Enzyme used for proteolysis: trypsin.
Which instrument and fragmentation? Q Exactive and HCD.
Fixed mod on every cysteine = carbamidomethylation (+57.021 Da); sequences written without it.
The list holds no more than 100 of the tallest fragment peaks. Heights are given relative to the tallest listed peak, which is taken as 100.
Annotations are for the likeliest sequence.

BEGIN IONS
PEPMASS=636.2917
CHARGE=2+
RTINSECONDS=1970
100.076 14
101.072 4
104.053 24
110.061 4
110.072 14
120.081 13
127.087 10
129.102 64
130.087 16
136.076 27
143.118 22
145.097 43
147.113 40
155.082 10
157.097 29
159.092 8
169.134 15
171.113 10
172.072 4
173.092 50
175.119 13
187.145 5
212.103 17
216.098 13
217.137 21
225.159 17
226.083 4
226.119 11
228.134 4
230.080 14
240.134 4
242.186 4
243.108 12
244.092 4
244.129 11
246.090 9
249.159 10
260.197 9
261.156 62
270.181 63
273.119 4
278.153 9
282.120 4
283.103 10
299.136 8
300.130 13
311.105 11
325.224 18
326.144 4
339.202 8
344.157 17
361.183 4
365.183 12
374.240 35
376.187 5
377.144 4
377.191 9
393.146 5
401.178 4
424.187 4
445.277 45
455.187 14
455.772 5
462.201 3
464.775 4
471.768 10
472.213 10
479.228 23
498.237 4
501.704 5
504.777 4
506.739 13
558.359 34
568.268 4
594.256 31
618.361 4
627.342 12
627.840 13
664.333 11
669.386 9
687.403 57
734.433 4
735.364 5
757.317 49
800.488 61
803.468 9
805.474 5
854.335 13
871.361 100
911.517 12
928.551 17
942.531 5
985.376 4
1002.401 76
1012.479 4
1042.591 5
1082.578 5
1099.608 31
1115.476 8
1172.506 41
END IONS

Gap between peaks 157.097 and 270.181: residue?
The separation is 113.084, consistent with leucine or isoleucine (L/I) at residue mass 113.084.

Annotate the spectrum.
y1	147.113
y2	278.153
y3	365.183
y4	479.228
y5	594.256
y6	757.317
y7	871.361
y8	1002.401
y8++	501.704
y9	1115.476
y10	1172.506
b2	157.097
b3	270.181
y1-NH3	130.087
y4-NH3	462.201
y7-NH3	854.335
y8-NH3	985.376
b5-NH3	498.237
a2	129.102
a3	242.186
imm. M	104.053
imm. Y	136.076

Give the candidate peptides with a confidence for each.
{"VGLMNYDNSMK": 0.99}
Further peaks fit a co-eluting peptide: ATGNQLELALNK, charge 2, m/z 636.35; its peaks: b2 173.092, y2 261.156, b4 344.157, y3 374.240, y4 445.277, b5 472.213, y5 558.359, y6 687.403, y7 800.488, y8 928.551, y9 1042.591, y10 1099.608